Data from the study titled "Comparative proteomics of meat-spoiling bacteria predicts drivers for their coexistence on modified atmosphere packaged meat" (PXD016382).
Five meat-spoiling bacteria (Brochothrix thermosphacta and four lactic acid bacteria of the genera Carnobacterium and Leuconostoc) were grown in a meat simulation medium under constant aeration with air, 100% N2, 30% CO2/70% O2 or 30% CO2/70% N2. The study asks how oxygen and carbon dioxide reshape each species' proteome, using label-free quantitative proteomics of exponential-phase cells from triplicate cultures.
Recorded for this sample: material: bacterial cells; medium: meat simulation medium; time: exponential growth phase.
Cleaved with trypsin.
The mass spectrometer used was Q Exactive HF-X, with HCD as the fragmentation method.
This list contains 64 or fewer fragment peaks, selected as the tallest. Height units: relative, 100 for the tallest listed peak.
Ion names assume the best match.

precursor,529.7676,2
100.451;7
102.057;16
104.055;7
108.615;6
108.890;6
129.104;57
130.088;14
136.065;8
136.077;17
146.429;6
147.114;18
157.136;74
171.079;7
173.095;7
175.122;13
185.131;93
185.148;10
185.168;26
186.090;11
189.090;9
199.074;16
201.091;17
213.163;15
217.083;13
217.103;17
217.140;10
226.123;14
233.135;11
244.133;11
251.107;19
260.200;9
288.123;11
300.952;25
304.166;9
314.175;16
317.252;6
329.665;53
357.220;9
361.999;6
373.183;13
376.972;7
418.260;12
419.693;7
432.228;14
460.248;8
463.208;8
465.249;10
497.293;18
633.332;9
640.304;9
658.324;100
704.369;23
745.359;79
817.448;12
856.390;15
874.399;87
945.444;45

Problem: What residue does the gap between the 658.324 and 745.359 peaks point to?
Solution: That is a gap of 87.035, so it matches serine (S) (residue mass 87.032).

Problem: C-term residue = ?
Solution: R (arginine).

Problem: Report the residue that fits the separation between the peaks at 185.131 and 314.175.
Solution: The gap equals 129.044 and corresponds to glutamate (E), which has a residue mass of 129.043.

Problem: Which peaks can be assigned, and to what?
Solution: y1 +R = 175.122; y2 +E = 304.166; y3 +Q = 432.228; y5 +PE = 658.324; y5++ = 329.665; y6 +S = 745.359; y6++ = 373.183; y7 +E = 874.399; y8 +A = 945.444; b2 +LA = 185.131; b3 +E = 314.175; y7-H2O = 856.390; a2 = 157.136; AE-CO internal = 173.095; ES-CO internal = 189.090; ES-H2O internal = 199.074; AE internal = 201.091; ES internal = 217.083; AES internal = 288.123; imm E = 102.057

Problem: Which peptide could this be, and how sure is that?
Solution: {"LAESPEQER": "confident"}